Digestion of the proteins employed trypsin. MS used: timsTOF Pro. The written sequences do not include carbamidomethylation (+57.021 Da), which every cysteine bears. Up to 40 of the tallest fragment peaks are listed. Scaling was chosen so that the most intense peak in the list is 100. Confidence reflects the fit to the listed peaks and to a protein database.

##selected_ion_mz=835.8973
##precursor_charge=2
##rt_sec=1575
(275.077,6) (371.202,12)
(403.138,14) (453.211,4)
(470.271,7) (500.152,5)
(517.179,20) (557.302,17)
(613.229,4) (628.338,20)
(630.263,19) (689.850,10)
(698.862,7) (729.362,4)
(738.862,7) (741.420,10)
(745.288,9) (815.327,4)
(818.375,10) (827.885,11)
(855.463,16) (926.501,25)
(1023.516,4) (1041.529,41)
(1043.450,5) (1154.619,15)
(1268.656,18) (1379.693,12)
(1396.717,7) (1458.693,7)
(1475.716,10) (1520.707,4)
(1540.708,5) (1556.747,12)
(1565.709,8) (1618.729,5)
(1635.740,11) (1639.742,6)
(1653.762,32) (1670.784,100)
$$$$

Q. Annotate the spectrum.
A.
- parent, 1670.784
- y10, 1041.529
- y9, 926.501
- b4, 517.179
- y6, 628.338
- b5, 630.263
- y12, 1268.656
- y5, 557.302
- y8, 855.463
- y11, 1154.619
- b3, 403.138
- y13-NH3, 1379.693
- y14, 1556.747
- y3, 371.202
- y7, 741.420
- y13-H2O++, 689.850
- b6, 745.288
- y4, 470.271
- y13++, 698.862
- y13, 1396.717
- b2, 275.077
- b4-NH3, 500.152
- b9, 1043.450
- y10-H2O, 1023.516

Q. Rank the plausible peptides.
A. NCQNLDANLASVHSK [99%]

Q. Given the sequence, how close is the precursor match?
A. Calc. m/z 835.8994, error -2.5 ppm.